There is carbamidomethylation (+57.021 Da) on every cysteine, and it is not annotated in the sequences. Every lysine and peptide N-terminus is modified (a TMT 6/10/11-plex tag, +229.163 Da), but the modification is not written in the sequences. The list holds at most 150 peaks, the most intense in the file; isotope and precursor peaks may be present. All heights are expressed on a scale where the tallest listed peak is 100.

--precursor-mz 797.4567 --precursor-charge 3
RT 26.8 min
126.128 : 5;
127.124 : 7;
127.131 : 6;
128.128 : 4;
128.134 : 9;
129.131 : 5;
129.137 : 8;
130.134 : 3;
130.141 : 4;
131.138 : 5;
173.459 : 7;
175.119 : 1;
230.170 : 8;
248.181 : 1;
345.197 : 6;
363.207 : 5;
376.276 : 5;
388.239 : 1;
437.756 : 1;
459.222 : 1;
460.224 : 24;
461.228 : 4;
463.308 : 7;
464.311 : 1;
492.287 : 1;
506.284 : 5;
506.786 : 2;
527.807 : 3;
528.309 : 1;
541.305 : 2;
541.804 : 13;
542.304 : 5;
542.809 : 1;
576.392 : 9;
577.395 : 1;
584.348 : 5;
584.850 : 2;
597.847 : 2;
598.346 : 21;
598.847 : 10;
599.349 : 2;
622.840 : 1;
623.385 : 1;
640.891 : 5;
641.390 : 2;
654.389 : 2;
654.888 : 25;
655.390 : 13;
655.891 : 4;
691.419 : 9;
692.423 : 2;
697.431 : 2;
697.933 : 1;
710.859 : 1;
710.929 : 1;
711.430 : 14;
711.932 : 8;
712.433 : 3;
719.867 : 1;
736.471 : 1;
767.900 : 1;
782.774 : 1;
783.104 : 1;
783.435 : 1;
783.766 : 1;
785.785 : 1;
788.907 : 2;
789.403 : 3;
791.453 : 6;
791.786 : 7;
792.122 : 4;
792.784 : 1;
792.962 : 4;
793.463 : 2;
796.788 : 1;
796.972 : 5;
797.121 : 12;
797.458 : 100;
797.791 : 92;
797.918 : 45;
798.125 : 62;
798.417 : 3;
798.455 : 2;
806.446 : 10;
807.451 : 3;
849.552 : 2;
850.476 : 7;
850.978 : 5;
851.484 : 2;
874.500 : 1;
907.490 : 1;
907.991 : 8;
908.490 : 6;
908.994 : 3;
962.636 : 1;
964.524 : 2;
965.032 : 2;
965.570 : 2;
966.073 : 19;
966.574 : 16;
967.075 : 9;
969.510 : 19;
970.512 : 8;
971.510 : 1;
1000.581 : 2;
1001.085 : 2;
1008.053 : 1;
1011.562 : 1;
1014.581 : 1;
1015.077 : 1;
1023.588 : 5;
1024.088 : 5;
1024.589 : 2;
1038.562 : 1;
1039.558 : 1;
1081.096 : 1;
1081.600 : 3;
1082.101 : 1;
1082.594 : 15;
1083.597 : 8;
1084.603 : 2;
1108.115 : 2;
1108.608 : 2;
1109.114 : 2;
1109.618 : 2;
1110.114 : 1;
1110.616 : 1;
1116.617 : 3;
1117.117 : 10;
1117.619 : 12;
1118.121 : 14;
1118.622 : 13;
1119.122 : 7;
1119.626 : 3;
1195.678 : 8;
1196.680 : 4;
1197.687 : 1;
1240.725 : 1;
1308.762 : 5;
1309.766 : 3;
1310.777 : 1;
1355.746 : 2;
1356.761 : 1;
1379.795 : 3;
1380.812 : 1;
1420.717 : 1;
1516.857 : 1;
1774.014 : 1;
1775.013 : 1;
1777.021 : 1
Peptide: DN[Deamidated]GKHALIIYDDLSK
Est. probability: 0.99
Elemental formula: C99[13C]12H179N22[15N]3O32 | Monoisotopic mass: 2389.3462 Da | Error: +0.9 ppm | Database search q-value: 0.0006 | From protein: ATP synthase F(1) complex subunit alpha, mitochondrial (ATP5F1A, P25705) | Residues: 302-316 | Organism: Homo sapiens | Observed mass: 2389.348 Da | Stretches of unproven order: G3-K4
Peaks accounted for: 126.128 = reporter, 127.124 = reporter, 127.131 = reporter, 128.128 = reporter, 128.134 = reporter, 129.131 = reporter, 129.137 = reporter, 130.134 = reporter, 130.141 = reporter, 131.138 = reporter, 230.170 = whole tag, 345.197 = b1+, 376.276 = y1+, 437.756 = b4++, 460.224 = b2+, 461.228 = b2+ iso1, 463.308 = y2+, 464.311 = y2+ iso1, 506.284 = b5++, 506.786 = b5++ iso1, 541.804 = b6++, 542.304 = b6++ iso1, 542.809 = b6++ iso2, 576.392 = y3+, 577.395 = y3+ iso1, 598.346 = b7++, 598.847 = b7++ iso1, 599.349 = b7++ iso2, 623.385 = internal GKHA, 654.888 = b8++, 655.390 = b8++ iso1, 655.891 = b8++ iso2, 691.419 = y4+, 692.423 = y4+ iso1, 711.430 = b9++, 711.932 = b9++ iso1, 712.433 = b9++ iso2, 791.453 = precursor-H2O+++, 791.786 = precursor-H2O+++ iso1, 792.122 = precursor-H2O+++ iso2, 792.962 = b10++, 793.463 = b10++ iso1, 797.458 = precursor+++, 797.791 = precursor+++ iso1, 798.125 = precursor+++ iso2, 798.455 = precursor+++ iso3, 806.446 = y5+, 807.451 = y5+ iso1, 850.476 = b11++, 850.978 = b11++ iso1, 851.484 = b11++ iso2, 874.500 = b4+, 907.991 = b12++, 908.490 = b12++ iso1, 908.994 = b12++ iso2, 964.524 = b13++, 965.032 = b13++ iso1, 966.073 = y13++, 966.574 = y13++ iso1, 967.075 = y13++ iso2, 969.510 = y6+, 970.512 = y6+ iso1, 971.510 = y6+ iso2, 1008.053 = b14++, 1011.562 = b5+, 1014.581 = y14-H2O++, 1015.077 = y14-H2O++ iso1, 1023.588 = y14++, 1024.088 = y14++ iso1, 1024.589 = y14++ iso2, 1082.594 = b6+, 1083.597 = b6+ iso1, 1084.603 = b6+ iso2, 1195.678 = b7+, 1196.680 = b7+ iso1, 1197.687 = b7+ iso2, 1308.762 = b8+, 1309.766 = b8+ iso1, 1310.777 = b8+ iso2, 1379.795 = y10+, 1516.857 = y11+

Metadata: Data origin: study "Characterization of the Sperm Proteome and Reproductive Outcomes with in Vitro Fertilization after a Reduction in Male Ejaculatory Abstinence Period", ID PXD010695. Origin (species): Homo sapiens. The sample: material: sperm from semen; clinical group: normal. Digest: trypsin. Instrument = Orbitrap Fusion; fragmentation = HCD.